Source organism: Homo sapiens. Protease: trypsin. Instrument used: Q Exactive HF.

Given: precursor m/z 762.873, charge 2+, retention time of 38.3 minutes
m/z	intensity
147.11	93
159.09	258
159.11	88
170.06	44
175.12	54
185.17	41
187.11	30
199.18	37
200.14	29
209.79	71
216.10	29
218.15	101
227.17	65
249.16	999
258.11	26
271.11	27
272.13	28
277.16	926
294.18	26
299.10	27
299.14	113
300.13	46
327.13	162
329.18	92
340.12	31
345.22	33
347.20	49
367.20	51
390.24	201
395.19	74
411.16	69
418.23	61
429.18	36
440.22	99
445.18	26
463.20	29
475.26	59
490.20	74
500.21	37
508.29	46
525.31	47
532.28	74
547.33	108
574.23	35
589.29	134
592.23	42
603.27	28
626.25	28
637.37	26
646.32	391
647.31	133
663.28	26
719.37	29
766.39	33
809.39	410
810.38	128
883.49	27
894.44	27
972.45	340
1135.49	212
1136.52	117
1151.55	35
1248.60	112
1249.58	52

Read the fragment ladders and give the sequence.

The precursor's neutral mass is 1523.731 Da, given m/z 762.873 and charge 2+.

The y ions, taken from the C-terminus, build up from water plus a proton (19.018):
y1 147.11: +128.09 = K
y2 218.15: +71.04 = A
y3 347.20: +129.05 = E
y4 418.23: +71.03 = A
y5 475.26: +57.03 = G
y6 532.28: +57.02 = G
y7 589.29: +57.01 = G
y8 646.32: +57.03 = G
y9 809.39: +163.07 = Y
y10 972.45: +163.06 = Y
y12 1248.60: +276.15 = a mass that would fit L/I + Y
The whole peptide (MH+) lies 276.14 above the last y ion, matching a mass that would fit L/I + Y

The b series is read from the N-terminus and starts from a proton (1.007):
b2 277.16: +276.15 = a mass that would fit L/I + Y
b3 390.24: +113.08 = L/I

Given the precursor mass, the b ion at 390.24 and the y ion at 972.45 break bonds that are 163.06 apart: Y

Sequence with mass gaps: <gap 276.15>LYYYGGGGAEAK. Each L may be isoleucine.

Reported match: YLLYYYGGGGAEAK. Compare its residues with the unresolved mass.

276.15 = YL (calculated 276.147)
The whole peptide comes to 1523.730 Da, against 1523.731 measured.

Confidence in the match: firm
Peak assignments: {"249.16": "a2", "277.16": "b2", "809.39": "y9", "646.32": "y8", "972.45": "y10", "1135.49": "y11", "390.24": "b3", "327.13": "int. YY", "589.29": "y7", "299.14": "int. YY-CO", "1248.60": "y12", "218.15": "y2", "440.22": "int. LYY", "147.11": "y1", "329.18": "y3-H2O", "490.20": "int. YYY", "532.28": "y6", "418.23": "y4", "475.26": "y5", "347.20": "y3", "200.14": "y2-H2O", "258.11": "int. GAE"}